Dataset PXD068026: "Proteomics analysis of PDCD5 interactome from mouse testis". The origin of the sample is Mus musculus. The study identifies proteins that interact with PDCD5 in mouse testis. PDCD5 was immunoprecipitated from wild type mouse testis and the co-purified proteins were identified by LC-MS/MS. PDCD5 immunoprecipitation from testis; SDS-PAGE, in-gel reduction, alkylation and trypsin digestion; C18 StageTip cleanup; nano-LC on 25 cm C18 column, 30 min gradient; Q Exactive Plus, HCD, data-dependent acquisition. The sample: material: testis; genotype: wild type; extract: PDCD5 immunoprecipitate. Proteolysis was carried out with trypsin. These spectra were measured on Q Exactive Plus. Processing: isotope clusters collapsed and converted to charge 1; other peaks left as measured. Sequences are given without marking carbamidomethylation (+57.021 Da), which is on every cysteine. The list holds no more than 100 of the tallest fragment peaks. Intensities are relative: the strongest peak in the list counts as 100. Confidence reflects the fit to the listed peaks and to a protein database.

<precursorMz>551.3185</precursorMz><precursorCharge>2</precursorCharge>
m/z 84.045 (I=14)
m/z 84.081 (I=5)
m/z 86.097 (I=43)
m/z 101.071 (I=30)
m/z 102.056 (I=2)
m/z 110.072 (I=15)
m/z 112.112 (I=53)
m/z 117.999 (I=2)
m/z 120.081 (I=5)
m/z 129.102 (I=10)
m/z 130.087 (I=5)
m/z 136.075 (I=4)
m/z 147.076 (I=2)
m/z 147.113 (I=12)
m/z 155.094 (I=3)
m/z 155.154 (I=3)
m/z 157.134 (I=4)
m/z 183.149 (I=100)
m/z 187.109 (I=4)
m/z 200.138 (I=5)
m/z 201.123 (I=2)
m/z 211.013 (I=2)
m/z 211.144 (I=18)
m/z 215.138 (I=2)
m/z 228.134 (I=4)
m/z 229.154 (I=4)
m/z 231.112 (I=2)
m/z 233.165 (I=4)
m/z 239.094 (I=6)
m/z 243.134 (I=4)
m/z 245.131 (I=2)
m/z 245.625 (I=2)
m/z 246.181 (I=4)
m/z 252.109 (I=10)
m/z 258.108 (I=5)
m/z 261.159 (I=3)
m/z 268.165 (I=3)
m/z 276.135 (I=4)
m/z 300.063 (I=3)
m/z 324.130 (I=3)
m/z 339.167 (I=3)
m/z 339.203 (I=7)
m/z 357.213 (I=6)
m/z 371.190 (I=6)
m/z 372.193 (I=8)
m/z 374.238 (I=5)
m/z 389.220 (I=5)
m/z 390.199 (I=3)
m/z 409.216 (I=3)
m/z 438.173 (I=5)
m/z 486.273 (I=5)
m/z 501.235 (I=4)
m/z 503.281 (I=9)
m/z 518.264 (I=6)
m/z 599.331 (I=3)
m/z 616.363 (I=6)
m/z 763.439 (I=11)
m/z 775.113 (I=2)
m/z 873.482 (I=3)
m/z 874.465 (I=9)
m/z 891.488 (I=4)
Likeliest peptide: [Delta:H(2)C(2)]-ALQFLEQVK (fairly high)
Monoisotopic mass: 1100.6230 Da
Precursor mass error: -0.5 ppm
Intensity explained: 72%
From protein: T-complex protein 1 subunit zeta (Cct6a, P80317)
Species: Mus musculus
Measured neutral mass: 1100.622 Da
Residues whose order the peaks leave open: A1-L2
Peak identities: 84.045 = immonium E-H2O, 84.081 = immonium K-NH3, 86.097 = immonium L/I, 101.071 = immonium Q, 102.056 = immonium E, 120.081 = immonium F, 129.102 = y1-H2O, 130.087 = y1-NH3, 147.113 = y1, 183.149 = a2, 200.138 = QV-CO internal, 211.144 = b2, 215.138 = LE-CO internal, 228.134 = QV internal, 229.154 = y2-NH3, 233.165 = FL-CO internal, 243.134 = LE internal, 246.181 = y2, 258.108 = EQ internal, 261.159 = FL internal, 276.135 = QF internal, 339.203 = b3, 357.213 = y3-NH3, 371.190 = LEQ internal, 372.193 = FLE-H2O internal, 374.238 = y3, 389.220 = LQF internal, 390.199 = FLE internal, 486.273 = b4, 503.281 = y4, 518.264 = QFLE internal, 599.331 = y5-NH3, 616.363 = y5, 763.439 = y6, 873.482 = y7-H2O, 874.465 = y7-NH3, 891.488 = y7